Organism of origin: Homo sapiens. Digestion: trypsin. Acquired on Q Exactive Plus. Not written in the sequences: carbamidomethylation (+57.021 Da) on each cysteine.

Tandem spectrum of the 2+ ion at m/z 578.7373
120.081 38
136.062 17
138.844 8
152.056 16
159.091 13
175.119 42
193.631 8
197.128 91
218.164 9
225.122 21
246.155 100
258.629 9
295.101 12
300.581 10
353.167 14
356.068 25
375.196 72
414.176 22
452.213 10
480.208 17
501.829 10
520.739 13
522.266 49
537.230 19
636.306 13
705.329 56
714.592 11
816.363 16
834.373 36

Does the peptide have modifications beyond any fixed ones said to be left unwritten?
Yes, list cyclisation to pyroglutamate on the N-terminus and phosphorylation on S4.

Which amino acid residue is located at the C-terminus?
Arginine, R.

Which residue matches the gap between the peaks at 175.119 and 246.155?
A gap of 71.036 fits alanine (A), residue mass 71.037.

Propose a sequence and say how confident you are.
1. [-17.0265]-QLES[+79.9663]GGFEAR, confident

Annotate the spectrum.
y1 +R at 175.119; y2 +A at 246.155; y3 +E at 375.196; y4 +F at 522.266; y6 +GG at 636.306; b2 +[-17.0265]-QL at 225.122; y7-H3PO4 at 705.329; y7-H3PO4 2+ at 353.167; y8-H3PO4 at 834.373; b5-H3PO4 at 480.208; b6-H3PO4 at 537.230; a2 at 197.128; imm F at 120.081

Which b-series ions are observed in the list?
b2.